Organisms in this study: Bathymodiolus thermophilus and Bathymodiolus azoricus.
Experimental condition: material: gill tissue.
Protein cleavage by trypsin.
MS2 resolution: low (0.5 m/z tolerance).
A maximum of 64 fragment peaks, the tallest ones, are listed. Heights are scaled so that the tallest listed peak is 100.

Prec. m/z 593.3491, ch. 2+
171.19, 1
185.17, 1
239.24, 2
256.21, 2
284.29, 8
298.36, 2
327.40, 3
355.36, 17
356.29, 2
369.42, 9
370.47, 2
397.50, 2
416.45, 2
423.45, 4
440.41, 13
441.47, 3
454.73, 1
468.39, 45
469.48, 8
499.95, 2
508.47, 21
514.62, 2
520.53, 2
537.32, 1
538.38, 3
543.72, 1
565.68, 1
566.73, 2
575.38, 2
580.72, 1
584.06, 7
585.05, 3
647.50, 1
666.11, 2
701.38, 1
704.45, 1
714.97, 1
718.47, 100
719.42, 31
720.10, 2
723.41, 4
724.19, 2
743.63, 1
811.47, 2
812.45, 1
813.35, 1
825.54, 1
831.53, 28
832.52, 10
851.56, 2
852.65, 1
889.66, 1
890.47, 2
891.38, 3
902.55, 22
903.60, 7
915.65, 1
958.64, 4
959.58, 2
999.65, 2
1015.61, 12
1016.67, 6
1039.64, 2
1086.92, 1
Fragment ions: 284.29 is b(3), 327.40 is a(4), 355.36 is b(4), 356.29 is b(4) M+1, 416.45 is y(7)^2, 440.41 is a(5), 468.39 is b(5), 469.48 is b(5) M+1, 508.47 is y(9)^2, 718.47 is y(6), 719.42 is y(6) M+1, 831.53 is y(7), 832.52 is y(7) M+1, 902.55 is y(8), 903.60 is y(8) M+1, 1015.61 is y(9), 1016.67 is y(9) M+1
Candidate sequences: {"VALALPEMTIK": "99%"}
PTMs: none
Molecular formula: C54H96N12O15S
Precursor mass error: -0.2 ppm
Backbone bonds with an ion: 4 of 10
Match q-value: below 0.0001
Neutral mass: 1184.684 Da
Order taken from the database: V1-A2, P6-K11